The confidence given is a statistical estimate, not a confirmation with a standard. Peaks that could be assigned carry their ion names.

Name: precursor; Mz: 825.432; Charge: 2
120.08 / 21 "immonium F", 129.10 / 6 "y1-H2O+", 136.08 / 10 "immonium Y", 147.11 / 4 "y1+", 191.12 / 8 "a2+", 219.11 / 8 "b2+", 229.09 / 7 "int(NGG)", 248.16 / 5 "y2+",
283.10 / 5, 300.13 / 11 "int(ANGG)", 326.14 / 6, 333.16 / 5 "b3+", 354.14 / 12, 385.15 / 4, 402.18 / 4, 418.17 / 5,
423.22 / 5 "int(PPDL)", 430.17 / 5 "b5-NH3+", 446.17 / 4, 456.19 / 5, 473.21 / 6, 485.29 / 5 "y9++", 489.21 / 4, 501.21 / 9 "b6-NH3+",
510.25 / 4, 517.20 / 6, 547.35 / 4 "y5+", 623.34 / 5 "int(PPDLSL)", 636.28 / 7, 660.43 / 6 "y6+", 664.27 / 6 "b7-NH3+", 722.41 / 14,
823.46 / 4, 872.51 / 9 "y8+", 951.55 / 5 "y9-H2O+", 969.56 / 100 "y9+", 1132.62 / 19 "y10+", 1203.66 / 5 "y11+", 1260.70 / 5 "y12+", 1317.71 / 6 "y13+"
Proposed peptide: FANGGAYPPDLSLVTK
Match probability: 99%
Mods: none | Elemental formula: C76H116N18O23 | Theoretical neutral mass: 1648.8461 Da

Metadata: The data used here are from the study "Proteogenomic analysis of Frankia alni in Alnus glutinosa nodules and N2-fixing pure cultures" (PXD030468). Sample conditions: organism: Frankia alni; strain: ACN14a. The protease here was trypsin. Source instrument: Q Exactive HF.